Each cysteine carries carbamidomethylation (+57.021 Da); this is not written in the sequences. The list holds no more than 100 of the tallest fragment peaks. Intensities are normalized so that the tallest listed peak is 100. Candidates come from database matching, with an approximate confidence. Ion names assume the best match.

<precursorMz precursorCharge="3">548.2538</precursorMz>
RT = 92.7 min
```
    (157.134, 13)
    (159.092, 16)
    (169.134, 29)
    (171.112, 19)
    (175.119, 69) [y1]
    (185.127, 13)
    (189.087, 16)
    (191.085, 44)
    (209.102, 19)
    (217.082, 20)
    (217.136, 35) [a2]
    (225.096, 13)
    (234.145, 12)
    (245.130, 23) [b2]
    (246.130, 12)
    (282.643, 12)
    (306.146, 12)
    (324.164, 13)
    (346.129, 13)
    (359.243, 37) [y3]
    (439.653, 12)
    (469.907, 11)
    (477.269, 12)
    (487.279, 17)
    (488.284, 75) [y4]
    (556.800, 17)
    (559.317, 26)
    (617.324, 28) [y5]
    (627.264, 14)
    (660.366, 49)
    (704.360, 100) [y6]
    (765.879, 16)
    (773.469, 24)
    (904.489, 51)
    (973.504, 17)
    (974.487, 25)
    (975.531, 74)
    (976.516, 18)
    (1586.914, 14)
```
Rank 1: MLYEMDGVSEELAR, highly likely, 90%
Mods: none
Monoisotopic mass: 1641.7378 Da
Share of listed intensity explained: 35%
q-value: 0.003
Protein's organism: Cupriavidus metallidurans
Measured neutral mass: 1641.740 Da
Residues the ladder does not order: M1-L2, Y3-V8, L12-A13

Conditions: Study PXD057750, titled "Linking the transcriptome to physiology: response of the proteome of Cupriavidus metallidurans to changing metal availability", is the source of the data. Organism(s): Cupriavidus metallidurans CH34. Peptides were produced with trypsin as the protease. Mass spectrometer Orbitrap Exploris 480, fragmentation HCD.